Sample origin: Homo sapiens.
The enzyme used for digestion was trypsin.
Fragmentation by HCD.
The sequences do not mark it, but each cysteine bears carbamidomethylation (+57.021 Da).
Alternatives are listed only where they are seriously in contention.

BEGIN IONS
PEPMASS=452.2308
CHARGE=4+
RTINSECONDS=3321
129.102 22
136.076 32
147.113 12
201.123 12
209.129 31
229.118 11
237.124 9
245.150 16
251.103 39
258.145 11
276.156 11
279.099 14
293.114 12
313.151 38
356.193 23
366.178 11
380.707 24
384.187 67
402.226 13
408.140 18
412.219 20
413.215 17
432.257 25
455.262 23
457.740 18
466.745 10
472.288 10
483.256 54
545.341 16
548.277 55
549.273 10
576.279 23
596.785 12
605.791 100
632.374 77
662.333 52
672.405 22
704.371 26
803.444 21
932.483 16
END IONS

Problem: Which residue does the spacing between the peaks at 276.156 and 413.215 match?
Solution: The match is histidine (H): gap 137.059, residue mass 137.059.

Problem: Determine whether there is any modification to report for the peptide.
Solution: No modification to report.

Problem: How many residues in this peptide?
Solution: The peptide is 16 residues long.

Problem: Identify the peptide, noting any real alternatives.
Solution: APSGAVLDYEVKYHEK
Reliability: 99%

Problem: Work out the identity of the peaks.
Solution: 605.79 (y9(2+)) | 384.19 (b5) | 548.28 (y8(2+)) | 483.26 (b6) | 662.33 (y10(2+)) | 251.10 (int DY-28) | 313.15 (b4) | 136.08 (immonium Y) | 704.37 (y5) | 455.26 (a6) | 356.19 (a5) | 576.28 (y4) | 129.10 (y1-18) | 803.44 (y6) | 412.22 (int PSGAV) | 457.74 (y7-18(2+)) | 408.14 (int DYE) | 413.22 (y3) | 932.48 (y7) | 279.10 (int DY) | 402.23 (y6(2+)) | 596.79 (y9-18(2+)) | 147.11 (y1) | 201.12 (int LD-28) | 293.11 (int YE) | 276.16 (y2) | 366.18 (b5-18) | 229.12 (int LD) | 258.15 (y2-18) | 466.75 (y7(2+))

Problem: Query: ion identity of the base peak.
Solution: At m/z 605.791: y9(2+), corresponding to the last 9 residues (DYEVKYHEK), charge 2+.

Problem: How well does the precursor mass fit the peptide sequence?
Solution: By calculation the m/z is 452.2322, which means an error of -3.0 ppm.

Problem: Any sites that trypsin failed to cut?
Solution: The enzyme failed to cut after K12, giving a count of 1.